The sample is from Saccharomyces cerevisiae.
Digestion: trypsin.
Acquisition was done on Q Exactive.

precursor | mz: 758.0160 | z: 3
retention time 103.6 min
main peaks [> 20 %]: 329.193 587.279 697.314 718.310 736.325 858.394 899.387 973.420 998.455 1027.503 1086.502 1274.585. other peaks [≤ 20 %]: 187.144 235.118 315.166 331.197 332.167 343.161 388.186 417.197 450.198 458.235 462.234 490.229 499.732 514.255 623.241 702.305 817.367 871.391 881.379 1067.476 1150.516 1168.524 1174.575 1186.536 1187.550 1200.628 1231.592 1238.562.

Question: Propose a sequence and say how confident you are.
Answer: HPDADSLYVSTIDVGDEEGPR, probability 99%

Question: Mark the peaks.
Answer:
m/z 235.118: b2
m/z 329.193: y3
m/z 417.197: internal-STID
m/z 450.198: b8(2+)
m/z 458.235: y4
m/z 499.732: b9(2+)
m/z 587.279: y5
m/z 623.241: b6
m/z 702.305: y6
m/z 718.310: b7-H2O
m/z 736.325: b7
m/z 858.394: y8
m/z 871.391: a8
m/z 881.379: b8-H2O
m/z 899.387: b8
m/z 973.420: y9
m/z 998.455: b9
m/z 1067.476: b10-H2O
m/z 1086.502: y10
m/z 1168.524: b11-H2O
m/z 1186.536: b11
m/z 1187.550: y11
m/z 1274.585: y12

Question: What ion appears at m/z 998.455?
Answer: m/z 998.455 is b9: the first 9 residues (HPDADSLYV), charge 1+.

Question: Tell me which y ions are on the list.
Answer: y3, y4, y5, y6, y8, y9, y10, y11 and y12.

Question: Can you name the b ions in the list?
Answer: b2, b6, b7, b8, b9 and b11.

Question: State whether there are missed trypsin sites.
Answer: Count: 0.